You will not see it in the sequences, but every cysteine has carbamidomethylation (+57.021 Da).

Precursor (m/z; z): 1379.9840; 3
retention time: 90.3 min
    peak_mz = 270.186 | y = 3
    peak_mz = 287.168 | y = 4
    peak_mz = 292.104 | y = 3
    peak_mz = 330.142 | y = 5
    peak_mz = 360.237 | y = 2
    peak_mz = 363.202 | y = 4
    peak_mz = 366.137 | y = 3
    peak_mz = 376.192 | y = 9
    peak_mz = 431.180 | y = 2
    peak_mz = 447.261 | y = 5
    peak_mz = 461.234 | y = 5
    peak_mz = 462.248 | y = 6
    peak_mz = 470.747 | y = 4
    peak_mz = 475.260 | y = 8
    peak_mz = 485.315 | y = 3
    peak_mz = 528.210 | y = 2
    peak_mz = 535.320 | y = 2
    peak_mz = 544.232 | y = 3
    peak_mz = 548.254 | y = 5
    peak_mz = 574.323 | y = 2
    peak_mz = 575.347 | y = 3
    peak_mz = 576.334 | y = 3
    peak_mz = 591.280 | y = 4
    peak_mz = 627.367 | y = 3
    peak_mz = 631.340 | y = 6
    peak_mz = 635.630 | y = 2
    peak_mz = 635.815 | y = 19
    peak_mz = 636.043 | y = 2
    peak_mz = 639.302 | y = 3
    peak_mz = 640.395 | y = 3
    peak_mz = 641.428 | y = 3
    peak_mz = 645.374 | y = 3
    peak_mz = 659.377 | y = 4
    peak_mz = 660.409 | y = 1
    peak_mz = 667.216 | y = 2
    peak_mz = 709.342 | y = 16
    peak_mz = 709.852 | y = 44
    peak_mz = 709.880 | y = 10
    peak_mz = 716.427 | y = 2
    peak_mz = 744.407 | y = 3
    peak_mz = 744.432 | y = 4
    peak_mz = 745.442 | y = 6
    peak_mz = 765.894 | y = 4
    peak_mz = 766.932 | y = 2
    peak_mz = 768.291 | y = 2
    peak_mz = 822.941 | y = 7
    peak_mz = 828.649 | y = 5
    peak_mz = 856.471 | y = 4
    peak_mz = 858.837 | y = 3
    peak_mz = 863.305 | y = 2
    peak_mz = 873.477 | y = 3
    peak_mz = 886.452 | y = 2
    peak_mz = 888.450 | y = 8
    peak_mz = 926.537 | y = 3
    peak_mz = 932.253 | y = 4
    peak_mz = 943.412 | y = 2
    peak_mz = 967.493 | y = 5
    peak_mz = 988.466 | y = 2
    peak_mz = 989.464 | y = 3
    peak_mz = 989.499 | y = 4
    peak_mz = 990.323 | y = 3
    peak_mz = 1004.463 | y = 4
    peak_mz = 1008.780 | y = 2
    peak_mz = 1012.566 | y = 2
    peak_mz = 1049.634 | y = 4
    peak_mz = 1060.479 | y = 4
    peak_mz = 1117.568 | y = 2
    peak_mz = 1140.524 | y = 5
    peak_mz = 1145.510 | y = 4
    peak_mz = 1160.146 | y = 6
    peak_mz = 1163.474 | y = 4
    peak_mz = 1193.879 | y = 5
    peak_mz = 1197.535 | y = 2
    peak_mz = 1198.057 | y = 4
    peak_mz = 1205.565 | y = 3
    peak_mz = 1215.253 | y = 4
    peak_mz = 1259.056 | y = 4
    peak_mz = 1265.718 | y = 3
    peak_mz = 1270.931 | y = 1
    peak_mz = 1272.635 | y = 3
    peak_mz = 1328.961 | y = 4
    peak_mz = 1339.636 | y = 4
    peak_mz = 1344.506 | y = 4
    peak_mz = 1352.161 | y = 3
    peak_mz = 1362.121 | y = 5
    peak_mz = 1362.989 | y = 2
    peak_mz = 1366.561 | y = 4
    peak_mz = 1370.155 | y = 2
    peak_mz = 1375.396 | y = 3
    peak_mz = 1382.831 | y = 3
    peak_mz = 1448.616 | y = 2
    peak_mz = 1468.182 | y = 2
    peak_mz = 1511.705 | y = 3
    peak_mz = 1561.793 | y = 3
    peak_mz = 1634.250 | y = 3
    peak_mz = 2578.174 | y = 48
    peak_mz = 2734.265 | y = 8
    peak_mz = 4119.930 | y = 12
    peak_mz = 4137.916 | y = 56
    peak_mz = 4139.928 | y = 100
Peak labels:
2578.174	y(21)+
635.815	y(10)++
709.342	y(11)++
2734.265	y(23)+
631.340	b(6)+
548.254	y(4)-H2O+
1140.524	y(18)-NH3++
461.234	b(4)+
744.432	b(7)+
765.894	y(12)++
1060.479	y(8)+
873.477	b(8)+
1197.535	y(19)++
574.323	b(5)+
Possible sequences: {"FVDVLGLEDESLSGVPSPCCAMMLLFPLTQQHEDFR": 0.90}
Mass error: -1.3 ppm; Share of listed intensity explained: 21%; Bonds covered: 12 of 35; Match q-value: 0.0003; Observed mass: 4136.930 Da; Stretches of unproven order: F1-V4, D9-S13, G14-V15, P16-S17, P18-L24, P27-L28, T29-R36

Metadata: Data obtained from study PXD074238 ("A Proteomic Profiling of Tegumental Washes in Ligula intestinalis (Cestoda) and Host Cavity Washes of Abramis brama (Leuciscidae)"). Washes in PBS with protease inhibitors; SDS lysis, TCEP reduction, chloroacetamide alkylation, S-Trap trypsin digestion; nano-LC on Aurora C18 column, 70-min gradient; timsTOF Pro positive-mode DDA-PASEF. Sample conditions: extract: PBS wash with protease inhibitors. Protease: trypsin. The mass spectrometer was timsTOF Pro.